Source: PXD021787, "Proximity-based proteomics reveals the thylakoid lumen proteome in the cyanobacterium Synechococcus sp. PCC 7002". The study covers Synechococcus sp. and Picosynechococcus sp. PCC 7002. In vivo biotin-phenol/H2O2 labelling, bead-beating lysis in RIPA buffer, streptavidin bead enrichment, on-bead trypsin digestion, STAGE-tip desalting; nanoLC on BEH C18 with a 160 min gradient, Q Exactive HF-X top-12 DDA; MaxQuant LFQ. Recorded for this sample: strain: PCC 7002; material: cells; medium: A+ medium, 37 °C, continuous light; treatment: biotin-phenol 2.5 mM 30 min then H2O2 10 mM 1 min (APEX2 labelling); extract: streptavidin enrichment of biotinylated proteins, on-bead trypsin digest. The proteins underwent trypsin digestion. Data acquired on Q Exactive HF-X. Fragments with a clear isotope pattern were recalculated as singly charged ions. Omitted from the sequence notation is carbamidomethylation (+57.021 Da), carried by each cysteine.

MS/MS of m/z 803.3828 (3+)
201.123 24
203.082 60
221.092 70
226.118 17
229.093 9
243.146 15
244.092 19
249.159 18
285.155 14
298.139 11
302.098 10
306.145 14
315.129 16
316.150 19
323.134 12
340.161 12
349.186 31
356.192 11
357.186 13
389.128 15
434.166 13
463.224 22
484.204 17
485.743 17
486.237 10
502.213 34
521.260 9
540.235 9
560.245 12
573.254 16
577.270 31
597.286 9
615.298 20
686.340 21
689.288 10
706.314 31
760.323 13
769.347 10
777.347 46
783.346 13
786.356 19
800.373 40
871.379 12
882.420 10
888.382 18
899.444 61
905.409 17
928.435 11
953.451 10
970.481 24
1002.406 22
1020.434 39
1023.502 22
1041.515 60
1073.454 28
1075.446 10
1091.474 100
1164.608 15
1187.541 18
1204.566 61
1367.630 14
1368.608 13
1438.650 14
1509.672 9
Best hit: LSDADIANVAAYIADQAENNKW[+15.9949]
Conf.: 90%
Mass error: -1.1 ppm; Explained intensity: 82%; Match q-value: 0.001; Neutral mass: 2407.127 Da
Fragment matches:
201.12  b2
203.08  y1-H2O
221.09  y1
229.09  internal NN
243.15  internal NK
244.09  internal DQ
285.16  internal ANV
298.14  b3-H2O
302.10  internal DAD
306.15  internal AAY
315.13  internal ADQ
316.15  b3
349.19  y2
356.19  internal ANVA
357.19  internal NNK
389.13  internal SDAD
463.22  y3
484.20  b5-H2O
502.21  b5
560.25  y4-NH3
577.27  y4
597.29  b6-H2O
615.30  b6
686.34  b7
689.29  y5-NH3
706.31  y5
760.32  y6-NH3
777.35  y6
783.35  b8-NH3
800.37  b8
882.42  b9-NH3
888.38  y7-NH3
899.44  b9
905.41  y7
953.45  b10-NH3
970.48  b10
1020.43  y8
1023.50  b11-H2O
1041.52  b11
1073.45  y9-H2O
1091.47  y9
1187.54  b12-NH3
1204.57  b12
1367.63  y11
1438.65  y12